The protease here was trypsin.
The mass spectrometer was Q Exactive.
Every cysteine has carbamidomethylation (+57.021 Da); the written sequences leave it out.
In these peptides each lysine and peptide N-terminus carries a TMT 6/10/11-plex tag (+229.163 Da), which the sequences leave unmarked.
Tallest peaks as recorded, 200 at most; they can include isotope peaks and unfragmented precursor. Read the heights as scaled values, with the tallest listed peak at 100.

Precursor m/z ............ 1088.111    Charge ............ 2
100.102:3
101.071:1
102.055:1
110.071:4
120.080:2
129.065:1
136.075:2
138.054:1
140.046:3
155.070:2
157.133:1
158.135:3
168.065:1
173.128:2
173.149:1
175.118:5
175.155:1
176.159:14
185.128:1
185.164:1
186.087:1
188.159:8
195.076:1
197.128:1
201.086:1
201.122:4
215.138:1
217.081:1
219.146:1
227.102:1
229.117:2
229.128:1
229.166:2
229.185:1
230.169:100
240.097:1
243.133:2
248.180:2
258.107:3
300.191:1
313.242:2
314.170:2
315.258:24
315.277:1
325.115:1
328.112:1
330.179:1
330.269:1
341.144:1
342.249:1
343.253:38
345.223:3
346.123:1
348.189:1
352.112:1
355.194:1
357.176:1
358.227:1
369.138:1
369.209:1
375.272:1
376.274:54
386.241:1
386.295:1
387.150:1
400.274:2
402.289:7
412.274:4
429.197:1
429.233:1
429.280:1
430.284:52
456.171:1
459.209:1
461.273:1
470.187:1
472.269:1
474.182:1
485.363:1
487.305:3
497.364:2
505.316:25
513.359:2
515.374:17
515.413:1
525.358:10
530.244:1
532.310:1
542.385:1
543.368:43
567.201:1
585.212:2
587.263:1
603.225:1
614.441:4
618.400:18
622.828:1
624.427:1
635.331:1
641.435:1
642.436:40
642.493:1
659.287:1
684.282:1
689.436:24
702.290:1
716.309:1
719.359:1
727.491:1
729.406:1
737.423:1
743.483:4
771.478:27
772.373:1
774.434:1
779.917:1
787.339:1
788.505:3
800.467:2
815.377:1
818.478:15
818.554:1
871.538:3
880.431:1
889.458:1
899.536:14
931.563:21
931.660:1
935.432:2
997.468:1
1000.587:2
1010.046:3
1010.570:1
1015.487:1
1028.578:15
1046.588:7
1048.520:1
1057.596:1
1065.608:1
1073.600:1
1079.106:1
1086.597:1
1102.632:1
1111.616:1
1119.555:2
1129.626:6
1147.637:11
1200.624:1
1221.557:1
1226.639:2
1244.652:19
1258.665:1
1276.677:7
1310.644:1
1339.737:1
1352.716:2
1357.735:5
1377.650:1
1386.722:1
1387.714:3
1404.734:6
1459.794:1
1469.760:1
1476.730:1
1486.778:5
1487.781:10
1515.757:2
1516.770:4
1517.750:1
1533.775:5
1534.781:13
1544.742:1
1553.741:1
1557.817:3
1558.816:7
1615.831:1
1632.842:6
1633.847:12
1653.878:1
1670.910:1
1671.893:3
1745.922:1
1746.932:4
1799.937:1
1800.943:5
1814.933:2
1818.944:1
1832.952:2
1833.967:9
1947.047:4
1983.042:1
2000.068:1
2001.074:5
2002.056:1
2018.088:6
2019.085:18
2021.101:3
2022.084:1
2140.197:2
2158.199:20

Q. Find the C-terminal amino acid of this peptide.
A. It is lysine (K).

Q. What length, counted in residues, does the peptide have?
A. The peptide is 15 residues long.

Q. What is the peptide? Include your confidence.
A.
1) LSIVEQETDIEALEK 0.99

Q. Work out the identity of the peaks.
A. imm(Q) = 101.071, imm(E) = 102.055, int AL-28 = 157.133, int SI-28 = 173.128, int AL = 185.128, int EA = 201.086, int SI = 201.122, int IE-28 = 215.138, int TD = 217.081, int VE = 229.117, cleaved tag = 230.169, int EQ-18 = 240.097, int IE = 243.133, int EQ = 258.107, int SIV = 300.191, int IEA = 314.170, a1 = 315.258, int ETD-18 = 328.112, b1 = 343.253, int ETD = 346.123, int VEQ = 357.176, int EQE-18 = 369.138, y1 = 376.274, int EQE = 387.150, a2 = 402.289, b2-18 = 412.274, int DIEA = 429.197, int SIVE = 429.233, b2 = 430.284, int ETDI = 459.209, int QETD = 474.182, y2-18 = 487.305, y2 = 505.316, a3 = 515.374, b3-18 = 525.358, b3 = 543.368, a4 = 614.441, y3 = 618.400, b4-18 = 624.427, b4 = 642.436, y4 = 689.436, a5 = 743.483, b5 = 771.478, y5-18 = 800.467, y5 = 818.478, a6 = 871.538, b6 = 899.536, y6 = 931.563, a7 = 1000.587, b7-18 = 1010.570, b7 = 1028.578, y7 = 1046.588, precursor-18(2+) = 1079.106, b8-18 = 1111.616, b8 = 1129.626, y8 = 1147.637, b9-18 = 1226.639, b9 = 1244.652, y9-18 = 1258.665, y9 = 1276.677, b10 = 1357.735, y10-18 = 1386.722, y10-17 = 1387.714, y10 = 1404.734, b11-17 = 1469.760, b11 = 1486.778, y11-18 = 1515.757, y11 = 1533.775, b12 = 1557.817, y12-17 = 1615.831, y12 = 1632.842, b13-17 = 1653.878, b13 = 1670.910, y13 = 1745.922, b14 = 1799.937, y14 = 1832.952